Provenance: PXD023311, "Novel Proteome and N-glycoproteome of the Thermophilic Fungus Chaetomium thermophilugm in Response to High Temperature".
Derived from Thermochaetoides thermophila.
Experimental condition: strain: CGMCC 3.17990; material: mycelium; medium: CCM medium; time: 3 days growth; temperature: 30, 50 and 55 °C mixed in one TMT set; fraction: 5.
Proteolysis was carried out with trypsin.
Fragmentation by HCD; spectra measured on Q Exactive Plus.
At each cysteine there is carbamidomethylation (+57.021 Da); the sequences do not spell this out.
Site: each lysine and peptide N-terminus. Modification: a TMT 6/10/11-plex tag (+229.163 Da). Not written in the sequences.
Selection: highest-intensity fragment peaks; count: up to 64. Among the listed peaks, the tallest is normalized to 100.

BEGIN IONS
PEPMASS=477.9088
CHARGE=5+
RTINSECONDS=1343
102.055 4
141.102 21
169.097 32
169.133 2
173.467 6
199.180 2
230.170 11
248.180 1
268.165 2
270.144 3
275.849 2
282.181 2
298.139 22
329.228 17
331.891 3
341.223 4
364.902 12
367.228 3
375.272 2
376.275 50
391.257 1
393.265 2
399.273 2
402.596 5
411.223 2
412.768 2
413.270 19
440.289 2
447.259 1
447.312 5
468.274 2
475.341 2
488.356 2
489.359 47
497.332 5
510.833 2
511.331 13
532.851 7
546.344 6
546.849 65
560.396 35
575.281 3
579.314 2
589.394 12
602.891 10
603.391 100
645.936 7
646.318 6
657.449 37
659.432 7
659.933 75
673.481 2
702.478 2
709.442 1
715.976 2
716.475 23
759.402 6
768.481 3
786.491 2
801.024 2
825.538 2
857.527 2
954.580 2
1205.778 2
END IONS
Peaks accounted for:
102.055 imm E
141.102 int(PA-CO)
169.097 int(PA)
230.170 whole tag
268.165 int(PVA)
275.849 b3³⁺
282.181 int(IPA)
298.139 int(PAE)
329.228 y4²⁺
341.223 b5³⁺
364.902 b6³⁺
367.228 b1
376.275 y1
402.596 b7³⁺
411.223 int(IPAE)
413.270 b3²⁺
440.289 b8³⁺
468.274 b2
489.359 y2
511.331 b5²⁺
546.849 b6²⁺
560.396 y3
579.314 int(PAEPAL)
603.391 b7²⁺
657.449 y4
659.933 b8²⁺
716.475 b9²⁺
768.481 y5-H2O
786.491 y5
825.538 b3
857.527 y6
954.580 y7
1205.778 b7
Peptide call: HTKPVAIIIPAEPALK
Reliability: 0.99
Mods: only the fixed ones
Calculated monoisotopic mass: 2384.5128 Da
Mass error: -2.2 ppm
Intensity explained: 84%
Cleavages seen: 14 of 15
Protein: AMP-dependent synthetase/ligase domain-containing protein (CTHT_0030170, G0S3P9)
Position in protein: 592-607
Precursor neutral mass: 2384.508 Da
Residues whose order the peaks leave open: P4-V5